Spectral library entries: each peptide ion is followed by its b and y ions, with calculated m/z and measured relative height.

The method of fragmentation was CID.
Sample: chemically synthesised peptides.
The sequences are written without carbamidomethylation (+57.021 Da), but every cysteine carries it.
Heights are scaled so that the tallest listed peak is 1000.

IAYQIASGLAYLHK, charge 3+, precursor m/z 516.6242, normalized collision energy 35
    [147.1128,2] y1
    [185.1284,51] b2
    [199.1315,54] y3 2+
    [280.6632,2] y4 2+
    [284.1717,5] y2
    [316.1818,7] y5 2+
    [348.1918,10] b3
    [372.7238,3] y6 2+
    [397.2558,10] y3
    [401.2345,8] y7 2+
    [444.7505,18] y8 2+
    [476.2504,18] b4
    [480.2691,56] y9 2+
    [536.8111,58] y10 2+
    [560.3191,18] y4
    [589.3344,15] b5
    [600.8404,78] y11 2+
    [631.3562,27] y5
    [660.3715,5] b6
    [682.3721,1000] y12 2+
    [701.3799,9] b13 2+
    [717.8906,400] y13 2+
    [744.4403,3] y6
    [747.4036,1] b7
    [801.4617,7] y7
    [804.4250,12] b8
    [888.4938,14] y8
    [917.5091,4] b9
    [959.5309,11] y9
    [988.5462,1] b10
    [1072.6150,9] y10
    [1151.6095,2] b11
    [1200.6736,1] y11
    [1264.6936,1] b12

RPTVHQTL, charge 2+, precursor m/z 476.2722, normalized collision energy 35
    [227.6423,1] b4 2+
    [233.1496,92] y2
    [249.6372,1] y4 2+
    [254.1611,53] b2
    [296.1717,61] b5 2+
    [299.1714,2] y5 2+
    [349.6952,4] y6 2+
    [355.2088,12] b3
    [360.2010,668] b6 2+
    [361.2082,233] y3
    [398.2216,10] y7 2+
    [410.7249,1000] b7 2+
    [454.2773,179] b4
    [498.2671,97] y4
    [591.3362,564] b5
    [597.3355,6] y5
    [698.3832,17] y6
    [719.3947,172] b6
    [795.4359,19] y7
    [820.4424,3] b7

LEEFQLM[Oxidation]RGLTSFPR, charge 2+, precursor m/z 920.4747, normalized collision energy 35
    [272.1717,61] y2
    [372.1765,134] b3
    [389.2163,26] y7 2+
    [419.2401,157] y3
    [506.2722,254] y4
    [519.2449,17] b4
    [532.2657,31] b8 2+
    [560.7764,44] b9 2+
    [597.3266,89] y10 2+
    [607.3198,398] y5
    [617.3184,41] b10 2+
    [647.3035,123] b5
    [661.3559,170] y11 2+
    [711.3583,35] b12 2+
    [720.4039,114] y6
    [734.8901,1000] y12 2+
    [760.3876,147] b6
    [777.4254,551] y7
    [799.4114,846] y13 2+
    [907.4230,8] b7
    [933.5265,66] y8
    [1063.5240,306] b8
    [1120.5455,95] b9
    [1193.6460,13] y10
    [1233.6296,85] b10
    [1334.6772,96] b11
    [1421.7094,67] b12
    [1568.7777,268] b13
    [1597.8156,8] y13
    [1665.8304,113] b14

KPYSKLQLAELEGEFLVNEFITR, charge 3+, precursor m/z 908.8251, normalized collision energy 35
    [276.1666,34] y2
    [333.1845,17] y5 2+
    [359.2183,27] b6 2+
    [389.2183,135] b3
    [389.2507,135] y3
    [390.2060,45] y6 2+
    [423.2476,38] b7 2+
    [476.2504,32] b4
    [496.2822,23] y8 2+
    [515.3082,43] b9 2+
    [536.3191,152] y4
    [569.8164,114] y9 2+
    [579.8295,96] b10 2+
    [604.3453,64] b5
    [634.3377,80] y10 2+
    [636.3715,80] b11 2+
    [665.3617,213] y5
    [700.8928,261] b12 2+
    [717.4294,191] b6
    [727.3698,123] y12 2+
    [779.4046,759] y6
    [783.9117,86] y13 2+
    [793.9249,325] b14 2+
    [845.4880,461] b7
    [848.4330,144] y14 2+
    [867.4590,824] b15 2+
    [878.4730,1000] y7
    [924.0011,390] b16 2+
    [940.4937,95] y16 2+
    [958.5720,61] b8
    [973.5353,734] b17 2+
    [991.5571,347] y8
    [1004.5229,57] y17 2+
    [1029.6091,154] b9
    [1030.5568,233] b18 2+
    [1061.0649,151] y18 2+
    [1095.0781,313] b19 2+
    [1138.6255,297] y9
    [1158.6517,184] b10
    [1168.6123,178] b20 2+
    [1168.6284,178] y20 2+
    [1225.1543,268] b21 2+
    [1267.6681,87] y10
    [1271.7358,101] b11
    [1298.6865,97] y22 2+
    [1324.6896,215] y11
    [1400.7784,27] b12
    [1453.7322,68] y12
    [1457.7998,12] b13
    [1566.8163,17] y13
    [1586.8424,30] b14

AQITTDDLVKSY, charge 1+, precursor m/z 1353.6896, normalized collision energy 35
    [397.2082,78] y3
    [414.2347,18] b4
    [496.2766,34] y4
    [515.2824,15] b5
    [609.3607,178] y5
    [630.3093,48] b6
    [724.3876,175] y6
    [745.3363,98] b7
    [839.4146,67] y7
    [858.4203,302] b8
    [940.4622,153] y8
    [957.4888,490] b9
    [1041.5099,178] y9
    [1085.5837,42] b10
    [1154.5940,304] y10
    [1172.6157,1000] b11
    [1282.6525,2] y11

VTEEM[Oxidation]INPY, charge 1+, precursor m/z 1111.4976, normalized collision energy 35
    [393.1768,23] y3
    [459.2086,26] b4
    [506.2609,20] y4
    [606.2440,84] b5
    [653.2963,35] y5
    [719.3280,292] b6
    [782.3389,24] y6
    [833.3710,1000] b7
    [930.4237,101] b8
    [1012.4292,5] y8

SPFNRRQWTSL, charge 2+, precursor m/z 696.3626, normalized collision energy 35
    [219.1339,89] y2
    [320.1816,39] y3
    [332.1605,95] b3
    [379.7065,138] b6 2+
    [443.7357,228] b7 2+
    [446.2034,67] b4
    [473.7645,75] y7 2+
    [506.2609,238] y4
    [536.7754,169] b8 2+
    [587.2993,497] b9 2+
    [602.3045,214] b5
    [604.3202,337] y9 2+
    [630.8152,1000] b10 2+
    [634.3195,101] y5
    [652.8466,312] y10 2+
    [758.4056,216] b6
    [790.4206,262] y6
    [886.4642,51] b7
    [946.5217,43] y7
    [1060.5647,34] y8
    [1173.5912,3] b9
    [1207.6331,10] y9
    [1260.6232,4] b10

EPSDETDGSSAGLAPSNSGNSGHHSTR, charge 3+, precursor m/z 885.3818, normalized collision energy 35
    [276.1666,2] y2
    [314.1347,5] b3
    [347.6726,8] y6 2+
    [363.1987,11] y3
    [391.1886,14] y7 2+
    [429.1616,2] b4
    [448.2101,5] y8 2+
    [476.7208,19] y9 2+
    [500.2576,26] y4
    [520.2368,7] y10 2+
    [577.2583,22] y11 2+
    [620.7743,33] y12 2+
    [637.3165,6] y5
    [659.2519,15] b6
    [669.3007,1000] y13 2+
    [694.3380,4] y6
    [704.8193,536] y14 2+
    [761.3613,87] y15 2+
    [781.3700,38] y7
    [789.8720,242] y16 2+
    [825.3906,143] y17 2+
    [831.3003,47] b8
    [868.9066,155] y18 2+
    [912.4226,43] y19 2+
    [918.3323,9] b9
    [940.9333,287] y20 2+
    [952.4344,13] y9
    [998.4468,279] y21 2+
    [1005.3643,8] b10
    [1039.4664,23] y10
    [1048.9707,286] y22 2+
    [1113.4919,70] y23 2+
    [1133.4230,5] b12
    [1146.4734,9] b24 2+
    [1153.5093,7] y11
    [1214.5215,40] y25 2+
    [1240.5133,11] b26 2+
    [1240.5414,11] y12
    [1246.5070,14] b13
    [1317.5441,19] b14
    [1337.5941,22] y13
    [1501.6289,2] b16
    [1873.7682,2] b20

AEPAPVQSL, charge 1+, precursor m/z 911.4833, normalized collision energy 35
    [298.1397,3] b3
    [347.1925,17] y3
    [369.1768,3] b4
    [446.2609,1] y4
    [466.2296,3] b5
    [543.3137,414] y5
    [565.2980,51] b6
    [614.3508,10] y6
    [693.3566,130] b7
    [711.4036,1000] y7
    [780.3887,102] b8
    [840.4462,4] y8

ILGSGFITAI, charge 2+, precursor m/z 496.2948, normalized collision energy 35
    [203.1390,185] y2
    [227.1754,91] b2
    [284.1969,34] b3
    [304.1867,354] y3
    [371.2289,41] b4
    [417.2708,749] y4
    [428.2504,49] b5
    [564.3392,32] y5
    [575.3188,682] b6
    [621.3607,43] y6
    [688.4028,569] b7
    [708.3926,49] y7
    [765.4141,77] y8
    [789.4505,353] b8
    [860.4876,1000] b9
    [878.4982,59] y9

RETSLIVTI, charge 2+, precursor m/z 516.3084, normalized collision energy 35
    [233.1496,321] y2
    [286.1510,2] b2
    [294.1610,1] b5 2+
    [332.2180,117] y3
    [350.7030,11] b6 2+
    [387.1987,4] b3
    [400.2372,178] b7 2+
    [445.3021,26] y4
    [450.7611,1000] b8 2+
    [474.2307,3] b4
    [558.3861,2] y5
    [587.3148,50] b5
    [645.4182,2] y6
    [700.3988,258] b6
    [746.4658,1] y7
    [799.4672,630] b7
    [875.5084,1] y8
    [900.5149,97] b8

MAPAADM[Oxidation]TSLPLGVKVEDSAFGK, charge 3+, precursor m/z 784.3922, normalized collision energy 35
    [255.1396,5] y5 2+
    [300.1376,22] b3
    [351.2027,17] y3
    [371.1747,40] b4
    [422.2398,8] y4
    [442.2119,83] b5
    [490.7560,33] y9 2+
    [509.2718,135] y5
    [540.2902,9] y10 2+
    [557.2388,30] b6
    [568.8010,58] y11 2+
    [624.2988,30] y6
    [625.3430,51] y12 2+
    [673.8694,135] y13 2+
    [704.2742,66] b7
    [730.4114,94] y14 2+
    [750.3835,28] b15 2+
    [753.3414,61] y7
    [773.9274,144] y15 2+
    [805.3219,30] b8
    [824.4512,178] y16 2+
    [852.4098,52] y8
    [864.4390,23] b17 2+
    [892.3539,52] b9
    [897.9689,165] y17 2+
    [921.9525,138] b18 2+
    [955.4824,514] y18 2+
    [965.4684,35] b19 2+
    [980.5048,25] y9
    [991.0010,302] y19 2+
    [1000.9870,40] b20 2+
    [1005.4380,51] b10
    [1026.5195,130] y20 2+
    [1075.0459,1000] y21 2+
    [1079.5731,37] y10
    [1102.4907,41] b11
    [1110.5645,81] y22 2+
    [1136.5946,5] y11
    [1215.5748,9] b12
    [1249.6787,3] y12
    [1346.7314,8] y13
    [1371.6647,26] b14